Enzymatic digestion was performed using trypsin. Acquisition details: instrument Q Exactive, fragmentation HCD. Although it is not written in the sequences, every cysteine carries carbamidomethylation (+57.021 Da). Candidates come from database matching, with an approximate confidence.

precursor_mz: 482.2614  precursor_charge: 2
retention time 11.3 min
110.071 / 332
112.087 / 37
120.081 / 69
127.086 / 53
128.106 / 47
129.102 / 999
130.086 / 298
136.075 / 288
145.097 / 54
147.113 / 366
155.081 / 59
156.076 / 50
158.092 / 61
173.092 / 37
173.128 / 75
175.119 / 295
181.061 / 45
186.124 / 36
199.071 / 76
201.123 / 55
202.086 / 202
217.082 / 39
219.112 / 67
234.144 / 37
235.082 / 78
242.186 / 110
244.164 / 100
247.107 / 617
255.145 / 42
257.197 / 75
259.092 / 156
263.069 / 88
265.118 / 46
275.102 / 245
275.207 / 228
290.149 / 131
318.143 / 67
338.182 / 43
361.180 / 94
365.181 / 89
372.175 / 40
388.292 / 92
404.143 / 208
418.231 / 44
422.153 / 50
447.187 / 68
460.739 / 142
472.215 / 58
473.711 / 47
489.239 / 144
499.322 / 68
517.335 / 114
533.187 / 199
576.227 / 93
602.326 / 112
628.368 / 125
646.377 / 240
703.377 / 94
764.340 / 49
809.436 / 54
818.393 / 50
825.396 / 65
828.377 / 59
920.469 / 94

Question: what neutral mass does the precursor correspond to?
Using (m/z − 1.00728) × 2, the mass is 962.508 Da.

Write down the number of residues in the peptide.
7 residues.

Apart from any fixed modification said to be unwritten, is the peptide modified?
Yes, it has acetylation on the N-terminus and oxidation on M1.

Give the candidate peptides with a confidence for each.
[+42.0106]-M[+15.9949]KEELKK
Conf.: almost certain, 98%

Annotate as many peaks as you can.
147.113 [y1] | 275.207 [y2] | 388.292 [y3] | 517.335 [y4] | 646.377 [y5] | 318.143 [b2] | 447.187 [b3] | 576.227 [b4] | 129.102 [y1-H2O] | 130.086 [y1-NH3] | 257.197 [y2-H2O] | 499.322 [y4-H2O] | 628.368 [y5-H2O] | 290.149 [a2] | 372.175 [internal EEL]

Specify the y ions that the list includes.
y1, y2, y3, y4 and y5.

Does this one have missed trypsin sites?
2 left uncut: after K2 and K6.